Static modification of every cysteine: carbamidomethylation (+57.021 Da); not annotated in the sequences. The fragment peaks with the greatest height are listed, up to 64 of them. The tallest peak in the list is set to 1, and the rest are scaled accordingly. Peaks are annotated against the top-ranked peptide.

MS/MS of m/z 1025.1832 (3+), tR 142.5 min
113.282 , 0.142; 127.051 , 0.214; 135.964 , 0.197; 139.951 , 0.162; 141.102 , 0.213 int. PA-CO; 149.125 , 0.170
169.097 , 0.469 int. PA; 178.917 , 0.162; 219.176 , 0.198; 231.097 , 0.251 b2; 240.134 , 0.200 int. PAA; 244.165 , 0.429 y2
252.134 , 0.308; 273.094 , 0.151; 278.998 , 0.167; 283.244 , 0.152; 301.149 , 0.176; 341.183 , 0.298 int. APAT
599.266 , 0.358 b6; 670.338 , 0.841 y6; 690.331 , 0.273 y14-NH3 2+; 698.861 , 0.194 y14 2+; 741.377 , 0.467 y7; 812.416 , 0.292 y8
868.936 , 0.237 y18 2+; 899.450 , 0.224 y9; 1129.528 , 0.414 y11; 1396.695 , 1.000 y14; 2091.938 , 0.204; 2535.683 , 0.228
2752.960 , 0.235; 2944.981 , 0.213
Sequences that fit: {"TEEPAAPAAVEISAPATAPAVETSAAPAEEPK": "90%"}
Mods: none | Molecular formula: C133H213N33O50 | Monoisotopic mass: 3072.5139 Da | Error: +4.5 ppm | Intensity explained: 67% | Backbone bonds with an ion: 10 of 31

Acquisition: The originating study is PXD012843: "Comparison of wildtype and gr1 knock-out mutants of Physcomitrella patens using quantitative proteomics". The material is from Physcomitrium patens. Sample conditions: material: protonema; treatment: high light; time: 1 h; mixed genotypes: wild type background (plastid roGFP2 sensor line) and gr1 knockout. The digestion used trypsin. The instrument in this experiment was Q Exactive; ions were fragmented by HCD.